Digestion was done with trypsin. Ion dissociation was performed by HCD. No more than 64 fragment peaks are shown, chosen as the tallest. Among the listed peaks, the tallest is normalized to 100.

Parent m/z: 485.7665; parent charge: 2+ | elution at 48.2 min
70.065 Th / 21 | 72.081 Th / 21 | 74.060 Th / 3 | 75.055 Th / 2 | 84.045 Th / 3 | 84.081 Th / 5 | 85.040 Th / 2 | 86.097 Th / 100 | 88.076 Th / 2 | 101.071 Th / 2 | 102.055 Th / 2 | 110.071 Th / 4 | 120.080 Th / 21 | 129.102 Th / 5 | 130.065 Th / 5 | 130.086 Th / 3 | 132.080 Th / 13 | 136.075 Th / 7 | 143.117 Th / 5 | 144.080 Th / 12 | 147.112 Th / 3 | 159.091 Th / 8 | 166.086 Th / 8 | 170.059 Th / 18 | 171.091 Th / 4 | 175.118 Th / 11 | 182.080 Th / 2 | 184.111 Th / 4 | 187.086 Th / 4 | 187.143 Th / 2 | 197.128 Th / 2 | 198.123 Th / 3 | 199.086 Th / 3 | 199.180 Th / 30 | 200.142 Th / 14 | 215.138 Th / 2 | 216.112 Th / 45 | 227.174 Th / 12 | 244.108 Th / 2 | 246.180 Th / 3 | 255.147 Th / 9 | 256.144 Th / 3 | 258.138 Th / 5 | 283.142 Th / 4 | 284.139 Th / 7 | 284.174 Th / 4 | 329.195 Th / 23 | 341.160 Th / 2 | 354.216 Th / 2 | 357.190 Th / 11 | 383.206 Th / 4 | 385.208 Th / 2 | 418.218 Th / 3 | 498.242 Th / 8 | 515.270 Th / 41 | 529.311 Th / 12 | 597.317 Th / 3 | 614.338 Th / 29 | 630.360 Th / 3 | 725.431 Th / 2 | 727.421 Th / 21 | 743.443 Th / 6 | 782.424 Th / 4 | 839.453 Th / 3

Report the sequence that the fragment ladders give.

The precursor ion at m/z 485.7665 carries charge 2+, so its neutral mass is 969.518 Da.

y series, read from the C-terminus, starting from water plus a proton (19.018):
y1 175.118: +156.100 = R
y3 418.218: +243.100 = a gap that may be D + Q, or E + N, or G + W (this step gives no order)
y4 515.270: +97.052 = P
y5 614.338: +99.068 = V
y6 727.421: +113.083 = L/I
Last y ion to MH+: 243.10 = W with the terminal +57.02

The b series goes from the N-terminus, and its starting value is a proton (1.007):
b1 244.108: +243.101 = W with the terminal +57.02
b2 357.190: +113.082 = L/I

Result: [Carbamidomethyl]-WLVP[243.100 Da]R, incomplete where a mass is shown. L is written for L/I.

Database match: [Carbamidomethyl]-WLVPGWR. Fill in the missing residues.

GW weighs 243.101, for the gap of 243.100.
The whole peptide comes to 969.518 Da, against 969.518 measured.

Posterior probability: 0.90
Annotated peaks: 70.065 immonium P, 72.081 immonium V, 86.097 immonium L/I, 159.091 immonium W, 175.118 y1, 197.128 internal VP, 216.112 a1, 244.108 b1, 258.138 y4(2+), 329.195 a2, 341.160 internal PGW, 357.190 b2, 418.218 y3, 498.242 y4-17, 515.270 y4, 597.317 y5-17, 614.338 y5, 727.421 y6